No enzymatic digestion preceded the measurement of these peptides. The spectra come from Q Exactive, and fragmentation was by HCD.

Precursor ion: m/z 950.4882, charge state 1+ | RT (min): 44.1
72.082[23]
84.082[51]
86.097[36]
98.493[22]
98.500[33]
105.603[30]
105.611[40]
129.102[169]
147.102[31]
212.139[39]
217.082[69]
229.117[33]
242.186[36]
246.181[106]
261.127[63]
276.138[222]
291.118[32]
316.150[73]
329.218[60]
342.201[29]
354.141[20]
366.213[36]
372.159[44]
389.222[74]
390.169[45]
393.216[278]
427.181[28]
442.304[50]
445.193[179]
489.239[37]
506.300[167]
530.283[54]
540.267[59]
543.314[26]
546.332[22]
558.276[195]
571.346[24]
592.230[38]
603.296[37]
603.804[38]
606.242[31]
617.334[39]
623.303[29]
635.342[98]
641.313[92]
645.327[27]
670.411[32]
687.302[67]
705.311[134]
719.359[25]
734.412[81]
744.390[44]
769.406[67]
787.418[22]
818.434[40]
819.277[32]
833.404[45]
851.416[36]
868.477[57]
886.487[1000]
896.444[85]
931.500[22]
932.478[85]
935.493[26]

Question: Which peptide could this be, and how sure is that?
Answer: SEVELM[Oxidation]KV
Assignment confidence: almost certain

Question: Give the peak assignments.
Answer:
246.181	y2
393.216	y3
506.300	y4
635.342	y5
734.412	y6
217.082	b2
316.150	b3
445.193	b4
558.276	b5
705.311	b6
833.404	b7
329.218	y3-CH4SO
442.304	y4-CH4SO
571.346	y5-CH4SO
617.334	y5-H2O
670.411	y6-CH4SO
427.181	b4-H2O
540.267	b5-H2O
641.313	b6-CH4SO
687.302	b6-H2O
769.406	b7-CH4SO
530.283	a5
886.487	prec-CH4SO
932.478	prec-H2O
342.201	internal-VEL
372.159	internal-ELM[Oxidation]-H2O
389.222	internal-LM[Oxidation]K
390.169	internal-ELM[Oxidation]
489.239	internal-VELM[Oxidation]
72.082	immonium V
84.082	immonium K-NH3
86.097	immonium L/I

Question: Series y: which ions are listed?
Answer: y2, y3, y4, y5 and y6.

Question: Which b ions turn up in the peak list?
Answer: b2, b3, b4, b5, b6 and b7.

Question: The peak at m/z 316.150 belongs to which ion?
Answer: The m/z 316.150 peak is b3, meaning the first 3 residues (SEV), charge 1+.